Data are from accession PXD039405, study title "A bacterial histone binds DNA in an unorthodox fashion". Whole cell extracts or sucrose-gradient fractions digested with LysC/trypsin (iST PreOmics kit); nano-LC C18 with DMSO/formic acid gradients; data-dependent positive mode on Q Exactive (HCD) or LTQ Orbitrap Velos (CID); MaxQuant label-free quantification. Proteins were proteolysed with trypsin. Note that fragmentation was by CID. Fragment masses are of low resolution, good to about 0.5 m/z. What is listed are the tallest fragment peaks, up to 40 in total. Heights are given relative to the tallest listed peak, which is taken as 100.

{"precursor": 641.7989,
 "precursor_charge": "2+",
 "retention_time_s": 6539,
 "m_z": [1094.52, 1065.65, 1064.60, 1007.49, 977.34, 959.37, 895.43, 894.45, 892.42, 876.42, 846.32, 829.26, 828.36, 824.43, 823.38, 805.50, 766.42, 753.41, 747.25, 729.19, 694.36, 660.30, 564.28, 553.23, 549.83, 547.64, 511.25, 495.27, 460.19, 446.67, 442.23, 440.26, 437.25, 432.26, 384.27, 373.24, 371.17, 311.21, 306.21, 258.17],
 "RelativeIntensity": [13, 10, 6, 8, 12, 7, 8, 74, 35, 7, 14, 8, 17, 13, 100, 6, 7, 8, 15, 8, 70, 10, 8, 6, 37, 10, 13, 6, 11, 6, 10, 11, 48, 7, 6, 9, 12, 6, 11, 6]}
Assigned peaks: y2 +MR (306.21); y3 +M (437.25); y6 +ASV (694.36); y7 +E (823.38); y8 +A (894.45); y9 +L (1007.49); y10 +S (1094.52); y10 2+ (547.64); b5 (460.19); b7 +EA (660.30); b8 +S (747.25); b9 +V (846.32); b10 +M (977.34); y7-H2O (805.50); y8-H2O (876.42); y9-H2O 2+ (495.27); b3-H2O (258.17); b4-H2O (371.17); b5-H2O (442.23); b8-H2O (729.19); b9-H2O (828.36); b10-H2O (959.37); a5 (432.26); y7 iso1 (824.43); b9-H2O iso1 (829.26); y8 iso1 (895.43)
Likeliest peptide: GMSLAEASVMMR (prob. 0.99)
Modifications: none
Formula: C51H91N15O17S3
Calculated monoisotopic mass: 1281.5879 Da
Explained intensity: 75%
Bonds covered: 9 of 11
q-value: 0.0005
Taxon: Bdellovibrio bacteriovorus